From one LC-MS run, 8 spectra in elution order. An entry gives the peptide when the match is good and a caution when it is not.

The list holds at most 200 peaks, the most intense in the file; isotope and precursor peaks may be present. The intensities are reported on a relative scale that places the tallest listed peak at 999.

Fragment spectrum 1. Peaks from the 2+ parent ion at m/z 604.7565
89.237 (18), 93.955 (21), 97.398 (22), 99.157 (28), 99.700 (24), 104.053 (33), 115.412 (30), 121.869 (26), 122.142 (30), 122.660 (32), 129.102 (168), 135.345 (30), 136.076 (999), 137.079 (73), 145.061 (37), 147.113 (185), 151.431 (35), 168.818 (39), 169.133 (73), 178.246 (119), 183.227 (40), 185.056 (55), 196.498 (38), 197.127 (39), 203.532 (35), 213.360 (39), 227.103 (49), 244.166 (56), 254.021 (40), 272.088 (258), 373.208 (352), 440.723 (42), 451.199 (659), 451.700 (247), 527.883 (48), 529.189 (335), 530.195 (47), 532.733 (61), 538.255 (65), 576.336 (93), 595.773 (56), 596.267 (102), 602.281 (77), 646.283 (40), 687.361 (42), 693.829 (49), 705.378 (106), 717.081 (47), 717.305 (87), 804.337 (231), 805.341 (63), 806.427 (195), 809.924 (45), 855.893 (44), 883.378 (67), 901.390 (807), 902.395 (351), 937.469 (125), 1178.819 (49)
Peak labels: 129.102 (y1-H2O), 136.076 (imm. Y), 137.079 (imm. Y iso1), 145.061 (b2), 147.113 (y1), 227.103 (internal PE), 373.208 (y3), 451.199 (y8++), 451.700 (y8++ iso1), 529.189 (internal PSDNN[Deamidated]), 530.195 (internal PSDNN[Deamidated] iso1), 532.733 (y9++), 602.281 (y5), 717.305 (y6), 804.337 (y7), 805.341 (y7 iso1), 883.378 (y8-H2O), 901.390 (y8), 902.395 (y8 iso1)
Suggested sequence: SGYPSDNN[Deamidated]PEK
Confidence: likely
Could also be: SGYPSDN[Deamidated]NPEK (long shot)
Source protein: Uncharacterized protein (CTM46_04625, A0A2D3LJS8); Protein's organism: Prevotella intermedia

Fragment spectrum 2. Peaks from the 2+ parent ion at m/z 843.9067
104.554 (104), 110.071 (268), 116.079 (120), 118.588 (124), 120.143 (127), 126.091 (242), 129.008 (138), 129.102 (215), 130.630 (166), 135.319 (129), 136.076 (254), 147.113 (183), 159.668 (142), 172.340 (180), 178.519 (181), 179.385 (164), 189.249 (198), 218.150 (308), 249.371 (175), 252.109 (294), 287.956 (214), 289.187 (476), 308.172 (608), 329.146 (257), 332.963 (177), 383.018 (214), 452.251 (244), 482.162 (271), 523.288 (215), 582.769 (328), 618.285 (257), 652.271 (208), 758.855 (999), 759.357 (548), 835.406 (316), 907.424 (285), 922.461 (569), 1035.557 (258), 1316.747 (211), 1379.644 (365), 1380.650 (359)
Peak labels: 110.071 (imm. H), 129.102 (a1), 136.076 (imm. Y), 147.113 (y1), 218.150 (y2), 252.109 (internal HN), 289.187 (y3), 329.146 (internal AQE), 452.251 (y4), 523.288 (y5), 582.769 (b10++), 618.285 (b11++), 652.271 (b5), 835.406 (parent-NH3++), 907.424 (b8), 922.461 (y9), 1035.557 (y10)
Suggested sequence: [Formyl]-KHNDEIAAQEAYAAK
Confidence: toss-up
Could also be: K[Formyl]HNDEIAAQEAYAAK (long shot)

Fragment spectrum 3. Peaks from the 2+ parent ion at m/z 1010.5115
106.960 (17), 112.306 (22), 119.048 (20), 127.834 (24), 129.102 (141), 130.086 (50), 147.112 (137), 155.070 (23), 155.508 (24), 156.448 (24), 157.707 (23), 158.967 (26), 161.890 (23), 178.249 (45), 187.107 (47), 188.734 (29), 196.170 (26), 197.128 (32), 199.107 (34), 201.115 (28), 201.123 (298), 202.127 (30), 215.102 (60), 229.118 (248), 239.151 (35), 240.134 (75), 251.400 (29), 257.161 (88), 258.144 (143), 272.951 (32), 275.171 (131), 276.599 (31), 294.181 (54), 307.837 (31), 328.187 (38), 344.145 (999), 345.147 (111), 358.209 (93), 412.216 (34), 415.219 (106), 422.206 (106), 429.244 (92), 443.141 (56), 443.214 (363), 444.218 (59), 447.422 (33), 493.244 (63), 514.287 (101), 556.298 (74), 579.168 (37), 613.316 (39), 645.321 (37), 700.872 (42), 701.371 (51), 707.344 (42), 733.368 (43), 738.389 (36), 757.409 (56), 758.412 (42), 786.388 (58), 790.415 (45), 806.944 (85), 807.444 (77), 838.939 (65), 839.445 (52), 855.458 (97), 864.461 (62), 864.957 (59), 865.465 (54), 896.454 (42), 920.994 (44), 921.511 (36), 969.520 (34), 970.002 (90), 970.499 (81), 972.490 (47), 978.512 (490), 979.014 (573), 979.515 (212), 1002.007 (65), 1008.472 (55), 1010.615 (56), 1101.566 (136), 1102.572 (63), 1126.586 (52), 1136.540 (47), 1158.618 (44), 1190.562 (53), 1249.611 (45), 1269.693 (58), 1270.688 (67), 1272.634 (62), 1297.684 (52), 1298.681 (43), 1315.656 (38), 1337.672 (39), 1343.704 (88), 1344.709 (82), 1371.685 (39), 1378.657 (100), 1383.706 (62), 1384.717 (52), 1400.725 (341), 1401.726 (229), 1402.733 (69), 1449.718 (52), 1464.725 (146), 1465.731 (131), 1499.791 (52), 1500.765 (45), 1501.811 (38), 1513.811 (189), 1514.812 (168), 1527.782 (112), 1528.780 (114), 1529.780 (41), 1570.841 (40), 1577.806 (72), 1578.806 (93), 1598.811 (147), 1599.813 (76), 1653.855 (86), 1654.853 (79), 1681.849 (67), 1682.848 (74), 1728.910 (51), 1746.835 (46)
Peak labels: 129.102 (y1-H2O), 130.086 (y1-NH3), 147.112 (y1), 187.107 (internal DV-CO), 197.128 (internal PV), 201.123 (a2), 202.127 (a2 iso1), 215.102 (internal DV), 229.118 (b2), 257.161 (y2-H2O), 258.144 (y2-NH3), 275.171 (y2), 328.187 (internal IDV), 344.145 (b3), 345.147 (b3 iso1), 358.209 (y3-CH4SO), 415.219 (a4), 422.206 (y3), 429.244 (y4-CH4SO), 443.214 (b4), 444.218 (b4 iso1), 493.244 (y4), 556.298 (b5), 613.316 (b6), 806.944 (y15-CH4SO++), 807.444 (y15-CH4SO++ iso1), 838.939 (y15++), 839.445 (y15++ iso1), 855.458 (y8-CH4SO), 864.461 (y16-CH4SO++), 864.957 (y16-CH4SO++ iso1), 865.465 (y16-CH4SO++ iso2), 896.454 (y16++), 978.512 (parent-CH4SO++), 979.014 (parent-CH4SO++ iso1), 979.515 (parent-CH4SO++ iso2), 1002.007 (parent-NH3++), 1101.566 (b10), 1102.572 (b10 iso1), 1158.618 (y10-CH4SO), 1269.693 (a12), 1270.688 (a12 iso1), 1297.684 (b12), 1298.681 (b12 iso1), 1343.704 (y12-CH4SO), 1344.709 (y12-CH4SO iso1), 1400.725 (y13-CH4SO), 1401.726 (y13-CH4SO iso1), 1402.733 (y13-CH4SO iso2), 1464.725 (y13), 1465.731 (y13 iso1), 1499.791 (a14), 1513.811 (y14-CH4SO), 1514.812 (y14-CH4SO iso1), 1527.782 (b14), 1528.780 (b14 iso1), 1529.780 (b14 iso2), 1577.806 (y14), 1578.806 (y14 iso1), 1598.811 (b15), 1599.813 (b15 iso1), 1681.849 (b16-CH4SO), 1682.848 (b16-CH4SO iso1)
Suggested sequence: DIDVLGGQFRPVTEAM[Oxidation]QK
Confidence: near certain
Could also be: nothing close
Modifications: oxidation on M16; Elemental formula: C87H142N24O29S; Theoretical neutral mass: 2019.0095 Da; Precursor error: -0.5 ppm

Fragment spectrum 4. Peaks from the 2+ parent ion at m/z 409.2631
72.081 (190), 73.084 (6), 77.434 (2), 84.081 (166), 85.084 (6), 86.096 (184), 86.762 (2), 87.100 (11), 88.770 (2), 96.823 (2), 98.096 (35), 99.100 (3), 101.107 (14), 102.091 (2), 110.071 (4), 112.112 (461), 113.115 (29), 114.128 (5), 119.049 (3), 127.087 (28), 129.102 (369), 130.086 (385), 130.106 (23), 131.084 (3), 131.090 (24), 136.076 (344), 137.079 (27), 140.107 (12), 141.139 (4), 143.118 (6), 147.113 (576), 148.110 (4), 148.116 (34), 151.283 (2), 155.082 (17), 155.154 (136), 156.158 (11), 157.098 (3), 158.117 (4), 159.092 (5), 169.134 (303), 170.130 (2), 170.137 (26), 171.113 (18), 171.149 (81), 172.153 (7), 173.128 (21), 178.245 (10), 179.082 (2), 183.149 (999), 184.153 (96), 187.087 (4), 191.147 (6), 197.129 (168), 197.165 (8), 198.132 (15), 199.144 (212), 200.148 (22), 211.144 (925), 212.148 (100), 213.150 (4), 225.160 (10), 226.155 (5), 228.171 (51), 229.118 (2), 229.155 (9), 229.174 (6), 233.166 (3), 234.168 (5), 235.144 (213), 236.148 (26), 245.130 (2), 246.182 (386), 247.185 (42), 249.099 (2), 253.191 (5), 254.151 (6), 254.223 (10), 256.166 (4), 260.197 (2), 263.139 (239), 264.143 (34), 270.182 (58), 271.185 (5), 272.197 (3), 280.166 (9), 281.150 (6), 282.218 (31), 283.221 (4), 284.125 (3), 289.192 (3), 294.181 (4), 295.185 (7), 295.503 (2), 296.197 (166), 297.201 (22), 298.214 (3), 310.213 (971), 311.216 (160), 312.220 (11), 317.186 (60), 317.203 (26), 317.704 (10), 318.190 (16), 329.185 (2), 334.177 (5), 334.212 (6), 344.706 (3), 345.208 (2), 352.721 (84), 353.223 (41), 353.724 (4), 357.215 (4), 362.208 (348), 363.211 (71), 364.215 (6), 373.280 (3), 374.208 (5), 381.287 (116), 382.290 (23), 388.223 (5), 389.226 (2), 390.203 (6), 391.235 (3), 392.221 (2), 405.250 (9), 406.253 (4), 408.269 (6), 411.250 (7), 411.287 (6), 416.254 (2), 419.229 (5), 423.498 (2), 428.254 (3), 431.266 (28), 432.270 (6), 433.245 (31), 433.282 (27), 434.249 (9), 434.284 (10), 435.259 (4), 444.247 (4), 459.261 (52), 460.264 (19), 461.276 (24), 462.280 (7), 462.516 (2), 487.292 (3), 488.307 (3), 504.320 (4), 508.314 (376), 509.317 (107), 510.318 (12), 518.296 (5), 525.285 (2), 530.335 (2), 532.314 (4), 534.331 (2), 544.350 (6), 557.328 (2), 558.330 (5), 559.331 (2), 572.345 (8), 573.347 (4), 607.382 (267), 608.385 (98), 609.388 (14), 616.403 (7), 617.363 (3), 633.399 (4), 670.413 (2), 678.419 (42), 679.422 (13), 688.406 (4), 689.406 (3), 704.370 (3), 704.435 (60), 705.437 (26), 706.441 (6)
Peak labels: 72.081 (imm. V), 73.084 (imm. V iso1), 84.081 (imm. K-NH3), 85.084 (imm. K-NH3 iso1), 86.096 (imm. L/I), 87.100 (imm. L/I iso1), 101.107 (imm. K), 112.112 (a1), 113.115 (a1 iso1), 129.102 (y1-H2O), 130.086 (y1-NH3), 130.106 (y1-H2O iso1), 131.090 (y1-NH3 iso1), 136.076 (imm. Y), 137.079 (imm. Y iso1), 140.107 (b1), 143.118 (internal AV-CO), 147.113 (y1), 148.116 (y1 iso1), 171.113 (internal AV), 171.149 (internal VV-CO), 172.153 (internal VV-CO iso1), 183.149 (a2), 184.153 (a2 iso1), 199.144 (internal VV), 200.148 (internal VV iso1), 211.144 (b2), 212.148 (b2 iso1), 213.150 (b2 iso2), 228.171 (y2-H2O), 229.155 (y2-NH3), 229.174 (y2-H2O iso1), 235.144 (internal VY-CO), 236.148 (internal VY-CO iso1), 246.182 (y2), 247.185 (y2 iso1), 263.139 (internal VY), 264.143 (internal VY iso1), 270.182 (internal AVV), 271.185 (internal AVV iso1), 282.218 (a3), 283.221 (a3 iso1), 310.213 (b3), 311.216 (b3 iso1), 312.220 (b3 iso2), 362.208 (internal VVY), 363.211 (internal VVY iso1), 364.215 (internal VVY iso2), 391.235 (y3-H2O), 392.221 (y3-NH3), 433.245 (internal AVVY), 434.249 (internal AVVY iso1), 461.276 (internal VVYV), 462.280 (internal VVYV iso1), 508.314 (y4), 509.317 (y4 iso1), 510.318 (y4 iso2), 544.350 (a5), 572.345 (b5), 573.347 (b5 iso1), 607.382 (y5), 608.385 (y5 iso1), 609.388 (y5 iso2), 678.419 (y6), 679.422 (y6 iso1)
Suggested sequence: [Delta:H(2)C(2)]-LAVVYVK
Confidence: very likely
Could also be: nothing close
Modifications: an acetaldehyde adduct on the N-terminus; Theoretical neutral mass: 816.5109 Da; Precursor error: +0.9 ppm

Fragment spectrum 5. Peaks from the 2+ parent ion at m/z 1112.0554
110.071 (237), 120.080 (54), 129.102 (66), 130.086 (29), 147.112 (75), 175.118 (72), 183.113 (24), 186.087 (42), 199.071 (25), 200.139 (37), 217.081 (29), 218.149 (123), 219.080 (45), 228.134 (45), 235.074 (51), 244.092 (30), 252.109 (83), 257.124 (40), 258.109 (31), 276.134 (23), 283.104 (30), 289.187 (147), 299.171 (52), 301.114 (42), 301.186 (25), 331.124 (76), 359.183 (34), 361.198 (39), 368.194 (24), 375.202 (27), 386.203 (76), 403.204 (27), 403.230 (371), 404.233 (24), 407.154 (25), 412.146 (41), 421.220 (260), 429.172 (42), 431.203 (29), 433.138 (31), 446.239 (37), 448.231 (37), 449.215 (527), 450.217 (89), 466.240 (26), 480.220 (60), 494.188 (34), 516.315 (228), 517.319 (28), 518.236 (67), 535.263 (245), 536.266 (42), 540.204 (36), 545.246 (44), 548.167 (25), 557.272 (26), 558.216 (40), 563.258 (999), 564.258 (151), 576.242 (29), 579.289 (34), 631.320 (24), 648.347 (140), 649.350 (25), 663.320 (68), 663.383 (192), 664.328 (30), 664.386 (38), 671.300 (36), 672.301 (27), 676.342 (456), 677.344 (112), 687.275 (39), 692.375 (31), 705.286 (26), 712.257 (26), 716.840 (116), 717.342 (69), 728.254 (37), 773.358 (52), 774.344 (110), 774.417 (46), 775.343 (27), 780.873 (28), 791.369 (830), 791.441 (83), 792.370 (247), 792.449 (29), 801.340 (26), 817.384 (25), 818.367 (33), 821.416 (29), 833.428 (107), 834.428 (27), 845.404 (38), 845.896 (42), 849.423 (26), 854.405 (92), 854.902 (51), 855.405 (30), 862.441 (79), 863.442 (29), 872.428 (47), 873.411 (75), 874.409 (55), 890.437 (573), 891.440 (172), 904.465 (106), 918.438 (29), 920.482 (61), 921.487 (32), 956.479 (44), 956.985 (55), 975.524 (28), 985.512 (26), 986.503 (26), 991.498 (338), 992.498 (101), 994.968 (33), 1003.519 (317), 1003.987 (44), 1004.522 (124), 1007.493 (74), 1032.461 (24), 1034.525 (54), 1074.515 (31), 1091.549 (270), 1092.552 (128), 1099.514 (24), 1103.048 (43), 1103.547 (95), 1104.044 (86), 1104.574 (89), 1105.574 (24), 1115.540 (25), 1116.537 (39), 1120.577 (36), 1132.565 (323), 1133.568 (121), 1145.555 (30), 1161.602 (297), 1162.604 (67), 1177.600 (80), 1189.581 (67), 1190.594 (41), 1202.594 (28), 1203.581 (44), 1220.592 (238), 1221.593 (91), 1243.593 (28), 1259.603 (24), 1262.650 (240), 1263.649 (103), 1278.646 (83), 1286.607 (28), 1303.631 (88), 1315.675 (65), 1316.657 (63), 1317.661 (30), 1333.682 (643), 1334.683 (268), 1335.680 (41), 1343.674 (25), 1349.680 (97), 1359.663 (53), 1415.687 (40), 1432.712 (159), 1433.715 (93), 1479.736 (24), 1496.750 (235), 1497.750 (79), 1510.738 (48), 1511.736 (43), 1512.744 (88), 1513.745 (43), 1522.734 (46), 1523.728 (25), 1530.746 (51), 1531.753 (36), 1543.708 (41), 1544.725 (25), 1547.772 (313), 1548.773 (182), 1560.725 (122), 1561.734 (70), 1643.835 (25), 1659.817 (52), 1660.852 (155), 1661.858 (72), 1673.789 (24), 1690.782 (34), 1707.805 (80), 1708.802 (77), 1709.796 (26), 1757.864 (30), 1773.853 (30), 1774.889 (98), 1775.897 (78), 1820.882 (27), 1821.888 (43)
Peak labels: no ion series assigned
Suggested sequence: unknown

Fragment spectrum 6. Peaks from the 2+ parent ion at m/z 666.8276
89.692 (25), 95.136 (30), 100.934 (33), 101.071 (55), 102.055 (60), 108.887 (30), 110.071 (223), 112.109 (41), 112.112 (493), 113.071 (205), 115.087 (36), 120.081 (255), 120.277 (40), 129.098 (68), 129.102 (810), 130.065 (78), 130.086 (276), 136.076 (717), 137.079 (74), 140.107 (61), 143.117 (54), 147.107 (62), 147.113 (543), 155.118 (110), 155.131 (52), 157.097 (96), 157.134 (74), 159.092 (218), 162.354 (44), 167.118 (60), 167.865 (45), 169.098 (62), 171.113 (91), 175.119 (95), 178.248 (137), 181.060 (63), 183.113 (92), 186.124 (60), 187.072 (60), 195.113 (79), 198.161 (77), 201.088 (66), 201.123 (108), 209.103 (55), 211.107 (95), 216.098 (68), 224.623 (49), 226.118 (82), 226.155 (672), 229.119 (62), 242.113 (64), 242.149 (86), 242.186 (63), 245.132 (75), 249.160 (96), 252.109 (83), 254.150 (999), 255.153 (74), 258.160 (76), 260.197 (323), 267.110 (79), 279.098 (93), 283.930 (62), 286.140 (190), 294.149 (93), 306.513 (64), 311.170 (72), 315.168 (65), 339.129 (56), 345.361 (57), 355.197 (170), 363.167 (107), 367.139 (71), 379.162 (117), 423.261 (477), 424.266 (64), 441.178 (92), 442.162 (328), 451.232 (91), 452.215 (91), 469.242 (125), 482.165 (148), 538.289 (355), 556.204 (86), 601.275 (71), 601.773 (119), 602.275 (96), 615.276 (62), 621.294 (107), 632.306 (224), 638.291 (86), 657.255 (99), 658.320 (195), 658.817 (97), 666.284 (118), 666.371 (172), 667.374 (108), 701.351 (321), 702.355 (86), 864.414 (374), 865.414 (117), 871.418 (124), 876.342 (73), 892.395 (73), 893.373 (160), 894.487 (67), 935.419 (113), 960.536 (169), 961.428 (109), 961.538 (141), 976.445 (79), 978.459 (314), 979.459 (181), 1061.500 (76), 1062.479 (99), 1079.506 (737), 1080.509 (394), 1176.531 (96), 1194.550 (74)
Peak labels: 112.112 (a1), 129.102 (y1-H2O), 130.086 (y1-NH3), 136.076 (imm. Y), 137.079 (imm. Y iso1), 140.107 (b1), 147.113 (y1), 216.098 (internal NT), 226.155 (a2), 242.186 (y2-H2O), 254.150 (b2), 255.153 (b2 iso1), 260.197 (y2), 279.098 (internal YD), 355.197 (b3), 379.162 (internal TNY), 423.261 (y3), 424.266 (y3 iso1), 441.178 (internal NYY), 442.162 (internal YYD), 451.232 (b4-H2O), 452.215 (b4-NH3), 469.242 (b4), 538.289 (y4), 556.204 (internal NYYD), 615.276 (b5-NH3), 632.306 (b5), 658.320 (parent-NH3++), 658.817 (parent-NH3++ iso1), 701.351 (y5), 702.355 (y5 iso1), 864.414 (y6), 865.414 (y6 iso1), 893.373 (b7-NH3), 961.428 (y7-NH3), 978.459 (y7), 979.459 (y7 iso1), 1061.500 (y8-H2O), 1062.479 (y8-NH3), 1079.506 (y8), 1080.509 (y8 iso1), 1176.531 (y9-NH3)
Suggested sequence: [Delta:H(2)C(2)]-INTNYYDYLK
Confidence: very likely
Could also be: nothing close
Modifications: an acetaldehyde adduct on the N-terminus; Theoretical neutral mass: 1331.6398 Da; Precursor error: +0.7 ppm

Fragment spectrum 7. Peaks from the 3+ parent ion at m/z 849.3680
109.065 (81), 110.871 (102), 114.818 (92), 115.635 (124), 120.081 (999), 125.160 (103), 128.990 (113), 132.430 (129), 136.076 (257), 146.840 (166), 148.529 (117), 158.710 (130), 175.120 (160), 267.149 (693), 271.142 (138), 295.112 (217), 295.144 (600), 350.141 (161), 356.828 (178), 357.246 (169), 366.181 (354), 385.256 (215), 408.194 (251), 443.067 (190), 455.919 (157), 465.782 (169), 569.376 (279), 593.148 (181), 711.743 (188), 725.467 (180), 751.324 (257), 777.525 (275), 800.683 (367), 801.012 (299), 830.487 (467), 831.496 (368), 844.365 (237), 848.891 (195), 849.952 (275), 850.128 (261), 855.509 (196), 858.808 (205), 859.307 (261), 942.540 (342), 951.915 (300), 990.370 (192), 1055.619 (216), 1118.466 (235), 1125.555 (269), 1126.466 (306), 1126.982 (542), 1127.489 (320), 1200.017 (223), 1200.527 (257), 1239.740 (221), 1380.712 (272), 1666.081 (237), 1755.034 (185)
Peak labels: 120.081 (imm. F), 136.076 (imm. Y), 175.120 (y1), 267.149 (a2), 295.144 (b2), 366.181 (b3), 385.256 (y3), 569.376 (y5), 751.324 (y18+++), 830.487 (y7), 831.496 (y7 iso1), 951.915 (y15++), 1200.017 (y19++), 1200.527 (y19++ iso1)
Suggested sequence: FFAYDLQC[Carbamidomethyl]PNC[Carbamidomethyl]FDFNALPIR, carrying a calcium ion in place of two protons (+37.947 Da) at an undetermined site
Confidence: toss-up
Could also be: nothing close

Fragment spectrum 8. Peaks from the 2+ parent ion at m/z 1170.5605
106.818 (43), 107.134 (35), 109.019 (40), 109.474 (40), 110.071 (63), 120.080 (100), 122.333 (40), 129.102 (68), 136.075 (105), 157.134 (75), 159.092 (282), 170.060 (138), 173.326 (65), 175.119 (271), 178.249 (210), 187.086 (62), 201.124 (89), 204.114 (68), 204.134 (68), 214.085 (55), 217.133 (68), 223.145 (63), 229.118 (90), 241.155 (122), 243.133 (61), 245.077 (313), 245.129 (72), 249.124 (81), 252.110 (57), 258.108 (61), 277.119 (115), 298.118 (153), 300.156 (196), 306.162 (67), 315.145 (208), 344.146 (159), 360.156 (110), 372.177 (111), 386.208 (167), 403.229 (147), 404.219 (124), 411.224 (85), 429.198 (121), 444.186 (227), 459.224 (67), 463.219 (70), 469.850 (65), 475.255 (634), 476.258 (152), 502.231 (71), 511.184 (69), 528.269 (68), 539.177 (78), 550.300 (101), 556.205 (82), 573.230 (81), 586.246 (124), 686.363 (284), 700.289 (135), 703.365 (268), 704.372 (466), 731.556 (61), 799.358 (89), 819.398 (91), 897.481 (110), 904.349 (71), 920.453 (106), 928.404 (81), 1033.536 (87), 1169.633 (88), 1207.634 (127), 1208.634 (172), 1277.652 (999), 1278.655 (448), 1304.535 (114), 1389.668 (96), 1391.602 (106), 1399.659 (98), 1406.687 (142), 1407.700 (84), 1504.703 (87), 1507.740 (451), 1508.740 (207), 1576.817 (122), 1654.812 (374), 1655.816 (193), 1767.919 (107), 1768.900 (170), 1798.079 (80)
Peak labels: 120.080 (imm. F), 159.092 (imm. W), 175.119 (y1), 201.124 (internal ID-CO), 217.133 (internal PF-CO), 229.118 (internal ID), 243.133 (internal EL), 245.129 (internal PF), 249.124 (internal FT), 258.108 (internal QE), 298.118 (b2-NH3), 315.145 (b2), 372.177 (internal EEL), 386.208 (y3-NH3), 403.229 (y3), 444.186 (b3), 556.205 (b4-NH3), 573.230 (b4), 686.363 (y5-H2O), 704.372 (y5), 819.398 (y6), 920.453 (y7), 1033.536 (y8), 1277.652 (y10), 1278.655 (y10 iso1), 1389.668 (y11-NH3), 1406.687 (y11), 1407.700 (y11 iso1), 1504.703 (b12-NH3), 1507.740 (y12), 1508.740 (y12 iso1), 1654.812 (y13), 1655.816 (y13 iso1)
Suggested sequence: WQEELFTEPFITDW[Oxidation]VIDR
Confidence: likely
Could also be: nothing close

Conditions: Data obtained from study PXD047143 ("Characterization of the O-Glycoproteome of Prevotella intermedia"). Organism(s): Prevotella intermedia ATCC 25611 = DSM 20706. Sample conditions: strain: ATCC 25611. For digestion, trypsin was used. Instrument used: Orbitrap Fusion Lumos.